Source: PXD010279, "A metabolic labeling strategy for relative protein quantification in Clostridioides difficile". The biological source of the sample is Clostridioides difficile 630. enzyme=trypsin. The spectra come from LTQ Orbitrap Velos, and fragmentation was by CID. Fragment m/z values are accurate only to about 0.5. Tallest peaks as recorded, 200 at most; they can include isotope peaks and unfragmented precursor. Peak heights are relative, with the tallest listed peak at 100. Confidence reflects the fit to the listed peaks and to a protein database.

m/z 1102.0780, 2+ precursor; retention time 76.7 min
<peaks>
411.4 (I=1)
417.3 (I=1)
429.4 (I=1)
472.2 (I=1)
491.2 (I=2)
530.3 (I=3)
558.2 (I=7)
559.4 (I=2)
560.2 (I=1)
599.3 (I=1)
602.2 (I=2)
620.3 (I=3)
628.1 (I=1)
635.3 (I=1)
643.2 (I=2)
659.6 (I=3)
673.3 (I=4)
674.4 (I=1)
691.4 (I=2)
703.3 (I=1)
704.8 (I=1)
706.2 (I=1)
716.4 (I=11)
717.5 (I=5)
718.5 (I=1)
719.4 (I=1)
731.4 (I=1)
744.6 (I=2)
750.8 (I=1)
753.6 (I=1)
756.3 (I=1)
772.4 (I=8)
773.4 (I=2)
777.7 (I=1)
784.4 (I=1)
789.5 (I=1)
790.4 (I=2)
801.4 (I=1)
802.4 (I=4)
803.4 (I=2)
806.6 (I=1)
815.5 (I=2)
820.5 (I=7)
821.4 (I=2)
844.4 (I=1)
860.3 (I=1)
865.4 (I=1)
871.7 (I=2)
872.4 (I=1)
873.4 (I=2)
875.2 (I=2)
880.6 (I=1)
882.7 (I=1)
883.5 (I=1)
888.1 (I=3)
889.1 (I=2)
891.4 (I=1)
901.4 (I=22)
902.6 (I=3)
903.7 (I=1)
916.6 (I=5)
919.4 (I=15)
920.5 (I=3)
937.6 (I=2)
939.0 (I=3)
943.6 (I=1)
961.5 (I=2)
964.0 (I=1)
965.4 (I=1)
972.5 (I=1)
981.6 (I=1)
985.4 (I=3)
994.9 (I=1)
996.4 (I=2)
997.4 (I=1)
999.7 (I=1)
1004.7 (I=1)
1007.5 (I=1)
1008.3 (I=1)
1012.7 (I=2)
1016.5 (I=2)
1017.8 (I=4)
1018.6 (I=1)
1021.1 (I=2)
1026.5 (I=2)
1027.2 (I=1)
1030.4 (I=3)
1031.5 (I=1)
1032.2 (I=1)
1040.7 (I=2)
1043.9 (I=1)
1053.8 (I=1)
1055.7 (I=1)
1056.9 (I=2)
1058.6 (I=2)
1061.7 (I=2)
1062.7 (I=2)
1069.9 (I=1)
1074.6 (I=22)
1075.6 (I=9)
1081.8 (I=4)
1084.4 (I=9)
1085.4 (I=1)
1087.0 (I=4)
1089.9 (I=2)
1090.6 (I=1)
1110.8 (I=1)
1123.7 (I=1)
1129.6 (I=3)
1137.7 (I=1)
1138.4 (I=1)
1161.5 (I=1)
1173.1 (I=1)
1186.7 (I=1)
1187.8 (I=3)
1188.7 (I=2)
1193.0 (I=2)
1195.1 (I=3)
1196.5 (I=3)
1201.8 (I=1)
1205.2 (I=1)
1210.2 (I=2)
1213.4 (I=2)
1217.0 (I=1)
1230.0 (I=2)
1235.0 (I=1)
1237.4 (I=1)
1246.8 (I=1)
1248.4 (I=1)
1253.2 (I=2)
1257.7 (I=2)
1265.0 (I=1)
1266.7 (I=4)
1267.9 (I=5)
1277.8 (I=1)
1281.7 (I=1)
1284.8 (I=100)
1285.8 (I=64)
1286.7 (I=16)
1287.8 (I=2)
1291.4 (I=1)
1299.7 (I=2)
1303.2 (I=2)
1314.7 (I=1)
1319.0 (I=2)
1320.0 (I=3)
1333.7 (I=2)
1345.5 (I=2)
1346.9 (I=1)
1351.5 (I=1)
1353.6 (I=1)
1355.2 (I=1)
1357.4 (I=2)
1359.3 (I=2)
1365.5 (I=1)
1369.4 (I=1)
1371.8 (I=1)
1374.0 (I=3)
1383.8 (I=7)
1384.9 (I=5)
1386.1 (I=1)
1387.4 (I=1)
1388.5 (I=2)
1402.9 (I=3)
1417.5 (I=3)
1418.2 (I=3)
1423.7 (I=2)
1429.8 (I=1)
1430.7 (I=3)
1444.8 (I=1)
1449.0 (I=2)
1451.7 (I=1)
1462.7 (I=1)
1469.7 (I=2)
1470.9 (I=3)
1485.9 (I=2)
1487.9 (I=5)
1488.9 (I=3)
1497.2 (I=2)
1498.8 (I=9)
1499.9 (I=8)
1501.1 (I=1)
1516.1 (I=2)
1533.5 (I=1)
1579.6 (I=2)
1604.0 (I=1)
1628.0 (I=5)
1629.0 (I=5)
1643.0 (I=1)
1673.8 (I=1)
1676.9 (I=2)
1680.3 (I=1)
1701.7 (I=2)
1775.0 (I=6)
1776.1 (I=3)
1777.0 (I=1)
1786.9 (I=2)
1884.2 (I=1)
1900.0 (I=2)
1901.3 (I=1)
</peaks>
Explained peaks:
- y4, 530.3
- y5 +E, 659.6
- y6 +G, 716.4
- y8 +TV, 916.6
- y9 +T, 1017.8
- y10 +G, 1074.6
- y11 +I, 1187.8
- y12 +P, 1284.8
- y13 +V, 1383.8
- y14 +D, 1498.8
- y15 +E, 1628.0
- y16 +F, 1775.0
- y16++, 888.1
- b7, 820.5
- b8 +V, 919.4
- b10 +PI, 1129.6
- b14, 1487.9
- y12-H2O, 1266.7
- y12-NH3, 1267.9
- b5-H2O, 558.2
- b7-H2O, 802.4
- b8-H2O, 901.4
- b5-H2O iso1, 559.4
- y6 iso1, 717.5
- b7-H2O iso1, 803.4
- b7 iso1, 821.4
- b8-H2O iso1, 902.6
- b8 iso1, 920.5
- y9 iso1, 1018.6
- y10 iso1, 1075.6
- y11 iso1, 1188.7
- y12 iso1, 1285.8
- y13 iso1, 1384.9
- b14 iso1, 1488.9
- y14 iso1, 1499.9
- y15 iso1, 1629.0
- y16 iso1, 1776.1
Putative IDs:
#1 ESIVFEDVPIGTTVGELIER 99%
Molecular formula: C98H159N23O34
Share of listed intensity explained: 56%
Backbone bonds with an ion: 12 of 19
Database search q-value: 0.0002
Protein match: Electron transfer protein (prdC, Q17ZZ2)
Precursor neutral mass: 2202.141 Da
Order not fixed by the main ion series: E1-V4, T13-V14, L17-R20